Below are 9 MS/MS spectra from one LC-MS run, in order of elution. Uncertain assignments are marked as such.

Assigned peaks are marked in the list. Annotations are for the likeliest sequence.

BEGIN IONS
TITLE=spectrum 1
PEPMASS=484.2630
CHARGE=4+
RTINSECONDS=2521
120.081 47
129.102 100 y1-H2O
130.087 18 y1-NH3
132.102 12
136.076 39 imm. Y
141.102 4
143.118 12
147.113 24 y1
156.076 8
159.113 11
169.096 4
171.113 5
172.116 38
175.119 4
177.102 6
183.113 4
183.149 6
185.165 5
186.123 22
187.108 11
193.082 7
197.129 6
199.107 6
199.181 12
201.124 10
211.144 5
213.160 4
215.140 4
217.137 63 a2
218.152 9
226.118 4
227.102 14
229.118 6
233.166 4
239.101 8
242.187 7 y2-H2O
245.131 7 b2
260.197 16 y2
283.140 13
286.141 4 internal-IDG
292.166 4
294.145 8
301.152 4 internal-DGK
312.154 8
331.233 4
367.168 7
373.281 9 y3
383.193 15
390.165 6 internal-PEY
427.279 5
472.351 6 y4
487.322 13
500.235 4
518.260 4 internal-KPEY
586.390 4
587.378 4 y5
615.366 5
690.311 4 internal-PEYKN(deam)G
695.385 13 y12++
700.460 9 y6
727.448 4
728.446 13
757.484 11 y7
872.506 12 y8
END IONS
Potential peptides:
1) MIDGKPEYKN(deam)GLDVLLK (prob. 90%)
Modified residues: deamidation on N10; Calculated monoisotopic mass: 1933.0231 Da; Matched intensity: 47%; Bond coverage: 10 of 16; Protein match: Mitochondrial 2-oxoglutarate/malate carrier protein (Slc25a11, Q9CR62)

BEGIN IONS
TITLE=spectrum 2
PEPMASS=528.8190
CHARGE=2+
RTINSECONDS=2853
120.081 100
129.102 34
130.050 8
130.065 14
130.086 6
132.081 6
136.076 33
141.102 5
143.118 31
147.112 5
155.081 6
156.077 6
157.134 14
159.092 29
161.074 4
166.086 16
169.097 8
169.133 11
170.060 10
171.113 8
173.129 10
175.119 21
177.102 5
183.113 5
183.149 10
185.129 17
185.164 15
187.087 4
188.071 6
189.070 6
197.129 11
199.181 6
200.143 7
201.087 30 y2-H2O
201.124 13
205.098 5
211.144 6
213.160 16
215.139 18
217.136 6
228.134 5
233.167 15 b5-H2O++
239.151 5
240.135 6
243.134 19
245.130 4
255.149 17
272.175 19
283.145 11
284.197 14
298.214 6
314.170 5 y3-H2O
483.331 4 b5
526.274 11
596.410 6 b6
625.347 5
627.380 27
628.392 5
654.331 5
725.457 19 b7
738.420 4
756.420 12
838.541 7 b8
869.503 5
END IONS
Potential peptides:
1) KLGLALELEA (prob. 75%)
2) something else (prob. 25%)

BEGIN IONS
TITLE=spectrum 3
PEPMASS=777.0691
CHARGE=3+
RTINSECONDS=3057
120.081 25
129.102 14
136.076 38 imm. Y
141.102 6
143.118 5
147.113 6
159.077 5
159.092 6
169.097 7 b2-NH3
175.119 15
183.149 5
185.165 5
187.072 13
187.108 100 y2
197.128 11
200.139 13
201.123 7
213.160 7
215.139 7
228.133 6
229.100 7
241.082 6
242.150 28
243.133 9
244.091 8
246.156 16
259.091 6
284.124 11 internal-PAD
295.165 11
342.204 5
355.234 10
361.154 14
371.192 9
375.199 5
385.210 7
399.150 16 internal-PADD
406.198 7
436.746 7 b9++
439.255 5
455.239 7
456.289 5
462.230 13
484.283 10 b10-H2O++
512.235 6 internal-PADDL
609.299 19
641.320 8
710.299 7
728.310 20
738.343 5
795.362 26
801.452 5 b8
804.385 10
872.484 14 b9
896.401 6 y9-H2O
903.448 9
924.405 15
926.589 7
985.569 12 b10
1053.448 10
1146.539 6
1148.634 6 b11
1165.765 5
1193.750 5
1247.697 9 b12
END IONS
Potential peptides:
1) KGSITSVQAIYVPADDLTDPAPA (prob. 90%)
Modified residues: none; Calculated monoisotopic mass: 2328.1849 Da; Matched intensity: 34%; Bond coverage: 6 of 22; Protein match: ATP synthase F(1) complex catalytic subunit beta, mitochondrial (Atp5f1b, P56480)

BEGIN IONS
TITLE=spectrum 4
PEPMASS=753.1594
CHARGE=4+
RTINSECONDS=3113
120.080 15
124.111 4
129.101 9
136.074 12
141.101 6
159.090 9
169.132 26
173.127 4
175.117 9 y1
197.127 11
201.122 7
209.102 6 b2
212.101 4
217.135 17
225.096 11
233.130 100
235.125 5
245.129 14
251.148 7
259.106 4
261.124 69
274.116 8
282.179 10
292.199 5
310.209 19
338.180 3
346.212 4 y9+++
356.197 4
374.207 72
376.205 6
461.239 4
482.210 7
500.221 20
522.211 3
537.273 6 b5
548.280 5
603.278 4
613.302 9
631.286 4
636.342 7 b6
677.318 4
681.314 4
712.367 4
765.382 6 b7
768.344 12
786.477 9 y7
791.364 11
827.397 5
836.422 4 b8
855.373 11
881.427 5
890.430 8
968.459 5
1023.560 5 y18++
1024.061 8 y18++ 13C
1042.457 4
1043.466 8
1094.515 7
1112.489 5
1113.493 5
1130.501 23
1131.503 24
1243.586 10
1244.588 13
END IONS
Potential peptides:
1) HAQSLVEAQPNVDKLVEDHLAVQSLIR (prob. 85%)
2) something else (prob. 15%)
Modified residues: none; Calculated monoisotopic mass: 3008.6043 Da; Matched intensity: 9%; Bond coverage: 9 of 26; Protein match: 2-oxoglutarate dehydrogenase complex component E1 (Ogdh, Q60597)

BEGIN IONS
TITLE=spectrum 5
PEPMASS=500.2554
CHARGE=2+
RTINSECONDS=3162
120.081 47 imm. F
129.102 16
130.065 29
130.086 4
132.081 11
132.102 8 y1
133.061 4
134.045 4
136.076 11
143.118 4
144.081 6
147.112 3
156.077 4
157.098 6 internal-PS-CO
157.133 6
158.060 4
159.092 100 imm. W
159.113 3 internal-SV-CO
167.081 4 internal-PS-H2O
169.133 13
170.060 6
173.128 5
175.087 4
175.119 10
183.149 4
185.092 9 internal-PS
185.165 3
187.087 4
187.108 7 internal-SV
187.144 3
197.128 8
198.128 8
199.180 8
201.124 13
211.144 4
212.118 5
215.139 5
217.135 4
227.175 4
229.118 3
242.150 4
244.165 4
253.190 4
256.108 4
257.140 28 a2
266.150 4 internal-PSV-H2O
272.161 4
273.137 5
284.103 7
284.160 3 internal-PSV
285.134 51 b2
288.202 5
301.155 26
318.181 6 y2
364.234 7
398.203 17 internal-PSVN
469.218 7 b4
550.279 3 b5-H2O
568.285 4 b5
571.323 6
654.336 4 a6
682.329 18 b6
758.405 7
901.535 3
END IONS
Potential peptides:
1) HFPSVNWL (prob. 98%)
Modified residues: none; Calculated monoisotopic mass: 998.4974 Da; Matched intensity: 52%; Bond coverage: 5 of 7; Protein match: V-type proton ATPase catalytic subunit A (Atp6v1a, P50516)

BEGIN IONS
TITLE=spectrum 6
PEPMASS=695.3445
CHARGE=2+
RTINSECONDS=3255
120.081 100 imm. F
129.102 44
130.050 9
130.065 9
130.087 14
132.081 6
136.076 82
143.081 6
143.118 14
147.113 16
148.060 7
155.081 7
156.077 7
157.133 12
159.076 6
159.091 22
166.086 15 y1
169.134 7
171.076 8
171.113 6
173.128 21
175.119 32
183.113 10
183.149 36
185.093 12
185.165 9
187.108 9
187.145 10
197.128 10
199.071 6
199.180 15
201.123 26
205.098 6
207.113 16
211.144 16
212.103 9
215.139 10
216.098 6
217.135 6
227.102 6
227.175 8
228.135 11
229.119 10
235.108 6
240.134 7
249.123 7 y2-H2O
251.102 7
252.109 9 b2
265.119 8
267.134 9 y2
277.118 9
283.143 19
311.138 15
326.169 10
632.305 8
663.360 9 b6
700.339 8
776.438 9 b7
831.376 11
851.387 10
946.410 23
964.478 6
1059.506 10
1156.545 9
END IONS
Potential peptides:
1) NHQGLLLMDTTF (prob. 75%)
2) something else (prob. 25%)

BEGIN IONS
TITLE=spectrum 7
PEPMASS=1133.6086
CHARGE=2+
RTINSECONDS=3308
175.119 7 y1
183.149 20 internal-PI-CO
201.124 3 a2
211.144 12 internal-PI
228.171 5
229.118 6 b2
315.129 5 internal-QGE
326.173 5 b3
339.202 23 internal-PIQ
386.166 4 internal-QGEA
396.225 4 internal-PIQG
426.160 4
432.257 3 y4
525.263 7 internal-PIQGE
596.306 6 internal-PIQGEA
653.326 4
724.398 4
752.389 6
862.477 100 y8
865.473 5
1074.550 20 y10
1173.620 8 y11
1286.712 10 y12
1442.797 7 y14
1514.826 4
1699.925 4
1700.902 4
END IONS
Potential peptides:
1) VEPIQGEAGVIVPDPGYLTGVR (prob. 90%)
Modified residues: none; Calculated monoisotopic mass: 2265.2005 Da; Matched intensity: 86%; Bond coverage: 9 of 21; Protein match: Ornithine aminotransferase, mitochondrial (Oat, P29758)

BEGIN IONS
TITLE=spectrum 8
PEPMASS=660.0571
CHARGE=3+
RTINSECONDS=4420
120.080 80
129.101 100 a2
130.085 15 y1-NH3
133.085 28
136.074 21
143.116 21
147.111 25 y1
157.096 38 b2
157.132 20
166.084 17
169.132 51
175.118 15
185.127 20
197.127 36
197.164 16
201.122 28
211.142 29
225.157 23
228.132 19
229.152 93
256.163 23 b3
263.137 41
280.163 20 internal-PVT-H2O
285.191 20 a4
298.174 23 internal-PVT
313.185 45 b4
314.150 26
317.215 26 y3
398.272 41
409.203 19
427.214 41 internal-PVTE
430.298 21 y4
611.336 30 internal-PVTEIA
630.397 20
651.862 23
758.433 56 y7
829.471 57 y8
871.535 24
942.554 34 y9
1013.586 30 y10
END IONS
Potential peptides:
1) GVVGIPVTEIALAAQELGIK (prob. 99%)
Modified residues: none; Calculated monoisotopic mass: 1977.1510 Da; Matched intensity: 46%; Bond coverage: 10 of 19

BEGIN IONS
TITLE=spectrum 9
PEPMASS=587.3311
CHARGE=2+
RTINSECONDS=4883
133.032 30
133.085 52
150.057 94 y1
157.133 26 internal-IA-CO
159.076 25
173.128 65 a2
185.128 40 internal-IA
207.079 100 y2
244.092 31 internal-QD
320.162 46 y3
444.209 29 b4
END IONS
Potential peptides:
1) SLQDIIAILGM (prob. 90%)
Modified residues: none; Calculated monoisotopic mass: 1172.6475 Da; Matched intensity: 80%; Bond coverage: 4 of 10; Protein match: ATP synthase F(1) complex catalytic subunit beta, mitochondrial (Atp5f1b, P56480)

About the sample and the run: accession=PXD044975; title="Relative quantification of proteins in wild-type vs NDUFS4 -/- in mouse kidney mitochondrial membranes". The sample was sourced from Mus musculus. Sample conditions: material: kidney mitochondrial membranes; genotype: Ndufs4 knockout (-/-); health: Leigh syndrome model; time: age 4-5 weeks. Digestion was done with trypsin. Spectra were acquired by HCD fragmentation; the instrument was Q Exactive HF.